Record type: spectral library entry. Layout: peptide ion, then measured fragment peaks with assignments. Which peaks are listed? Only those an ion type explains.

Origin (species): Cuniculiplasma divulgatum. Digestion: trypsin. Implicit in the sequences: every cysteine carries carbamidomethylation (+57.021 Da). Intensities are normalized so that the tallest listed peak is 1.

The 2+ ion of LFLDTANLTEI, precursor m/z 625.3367
  86.094;0.644 imm L/I
  233.163;0.719 a2
  243.131;0.351 y2-H2O
  261.156;0.499 b2
  489.268;0.146 b4
  590.324;0.128 b5
  661.360;0.131 b6
  888.482;0.210 b8
  1118.572;0.239 b10
  1249.668;1.000 precursor
Probability: 0.99

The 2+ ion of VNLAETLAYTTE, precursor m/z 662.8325
  214.116;0.405 b2
  249.105;0.476 y2
  327.202;0.219 b3
  350.154;0.291 y3
  513.219;0.245 y4
  584.256;0.326 y5
  653.831;0.230 precursor-H2O++
  798.390;0.257 y7
  812.452;0.261 b8
  975.519;0.574 b9
  1324.663;1.000 precursor
Probability: 0.99